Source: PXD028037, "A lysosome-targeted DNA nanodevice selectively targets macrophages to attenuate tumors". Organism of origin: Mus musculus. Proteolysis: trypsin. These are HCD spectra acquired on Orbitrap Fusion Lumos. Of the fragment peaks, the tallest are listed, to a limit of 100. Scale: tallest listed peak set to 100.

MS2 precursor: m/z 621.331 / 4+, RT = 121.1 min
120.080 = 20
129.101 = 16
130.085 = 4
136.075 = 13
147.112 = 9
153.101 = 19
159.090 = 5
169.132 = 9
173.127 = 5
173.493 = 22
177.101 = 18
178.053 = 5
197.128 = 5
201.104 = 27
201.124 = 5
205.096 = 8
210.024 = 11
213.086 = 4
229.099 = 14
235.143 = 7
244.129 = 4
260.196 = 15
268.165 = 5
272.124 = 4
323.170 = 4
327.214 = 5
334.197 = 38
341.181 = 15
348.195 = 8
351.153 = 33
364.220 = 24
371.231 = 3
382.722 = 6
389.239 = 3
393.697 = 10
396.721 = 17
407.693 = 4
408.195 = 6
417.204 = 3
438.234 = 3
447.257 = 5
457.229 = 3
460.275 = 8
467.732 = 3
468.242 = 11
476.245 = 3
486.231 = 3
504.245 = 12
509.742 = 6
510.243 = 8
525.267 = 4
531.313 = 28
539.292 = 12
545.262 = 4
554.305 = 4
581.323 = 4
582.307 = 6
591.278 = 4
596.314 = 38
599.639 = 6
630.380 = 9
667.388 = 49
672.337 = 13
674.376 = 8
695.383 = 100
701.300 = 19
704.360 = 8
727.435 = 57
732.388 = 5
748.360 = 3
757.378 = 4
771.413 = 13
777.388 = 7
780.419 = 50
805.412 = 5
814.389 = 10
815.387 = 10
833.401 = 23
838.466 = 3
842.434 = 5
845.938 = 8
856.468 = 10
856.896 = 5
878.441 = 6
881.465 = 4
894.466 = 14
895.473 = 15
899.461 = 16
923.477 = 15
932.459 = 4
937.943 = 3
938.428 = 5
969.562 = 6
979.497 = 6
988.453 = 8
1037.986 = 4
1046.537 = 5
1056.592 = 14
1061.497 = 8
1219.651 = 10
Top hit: LGRPDGVPMPDKYSLEPVAAELK (prob. 99%)
Monoisotopic mass: 2481.2937 Da | Matched intensity: 62% | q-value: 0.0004 | Protein match: Phosphoglycerate kinase 1 (Pgk1, P09411) | Location: 64-86 | Protein's organism: Mus musculus | Precursor neutral mass: 2481.295 Da | Order not fixed by the main ion series: L1-R3, P4-D5, P10-D11
Interpreted peaks: b7 at 695.383, y7 at 727.435, y14^2 at 780.419, a7 at 667.388, b6 at 596.314, y5 at 531.313, int(PM-CO) at 201.104, y7^2 at 364.220, b2-H2O at 153.101, b8^2 at 396.721, y1-H2O at 129.101, y2 at 260.196, b9 at 923.477, int(PDK) at 341.181, int(PM) at 229.099, y16^2 at 894.466, y10 at 1056.592, Y immonium at 136.075, b5 at 539.292, int(PDKY) at 504.245, int(PVAAE) at 468.242, y8 at 856.468, y11 at 1219.651, y1 at 147.112, y6 at 630.380, int(VP-CO) at 169.132, int(PDKYSL) at 704.360, y15^2 at 845.938, y4 at 460.275, b7^2 at 348.195, y12^2 at 674.376, b16^2 at 878.441, y9 at 969.562, int(SL) at 201.124, int(VP) at 197.128, b15-NH3^2 at 805.412, b3 at 327.214, int(PVA) at 268.165, int(SL-CO) at 173.127, int(PD) at 213.086, int(DK) at 244.129, int(DGV) at 272.124, b14^2 at 757.378, y1-NH3 at 130.085, int(PDKYS) at 591.278, y3 at 389.239, y3-H2O at 371.231, b13^3 at 476.245, y8-H2O at 838.466